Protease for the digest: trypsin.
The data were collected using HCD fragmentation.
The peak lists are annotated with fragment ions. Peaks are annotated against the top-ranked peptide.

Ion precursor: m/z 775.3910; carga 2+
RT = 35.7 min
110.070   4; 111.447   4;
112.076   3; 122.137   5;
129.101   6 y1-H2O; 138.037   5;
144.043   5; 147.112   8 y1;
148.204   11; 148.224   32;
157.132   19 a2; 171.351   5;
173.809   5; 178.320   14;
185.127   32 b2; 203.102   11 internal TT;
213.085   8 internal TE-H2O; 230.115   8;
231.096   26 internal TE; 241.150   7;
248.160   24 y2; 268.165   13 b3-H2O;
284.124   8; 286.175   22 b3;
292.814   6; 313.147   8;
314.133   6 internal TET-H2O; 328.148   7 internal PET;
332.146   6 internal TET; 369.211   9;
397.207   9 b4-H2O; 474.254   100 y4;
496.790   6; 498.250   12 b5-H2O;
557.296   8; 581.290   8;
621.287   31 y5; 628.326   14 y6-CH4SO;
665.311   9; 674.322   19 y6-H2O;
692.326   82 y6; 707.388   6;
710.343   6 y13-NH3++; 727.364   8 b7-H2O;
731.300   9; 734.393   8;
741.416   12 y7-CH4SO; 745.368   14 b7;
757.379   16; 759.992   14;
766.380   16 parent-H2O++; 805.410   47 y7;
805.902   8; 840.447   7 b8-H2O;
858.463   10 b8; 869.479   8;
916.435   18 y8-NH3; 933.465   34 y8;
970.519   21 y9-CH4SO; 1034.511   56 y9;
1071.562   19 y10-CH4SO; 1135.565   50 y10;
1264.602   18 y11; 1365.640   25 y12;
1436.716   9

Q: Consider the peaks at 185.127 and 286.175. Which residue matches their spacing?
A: The gap comes to 101.048. The residue that fits is threonine (T), residue mass 101.048.

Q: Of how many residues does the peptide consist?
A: 14 residues long.

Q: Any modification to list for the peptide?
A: Yes (oxidation on M10).

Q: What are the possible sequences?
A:
1) IATETTQIAM(ox)PETK - 0.99

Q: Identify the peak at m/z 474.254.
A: The peak at m/z 474.254 is the ion y4, which here means the last 4 residues (PETK), charge 1+.

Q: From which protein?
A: 3-hydroxyisobutyryl-CoA hydrolase (FGENESH: predicted gene_7.106, A0A0K3CH59, Rhodotorula toruloides), residues 175 to 188; it is shared, with other genes numbering 2.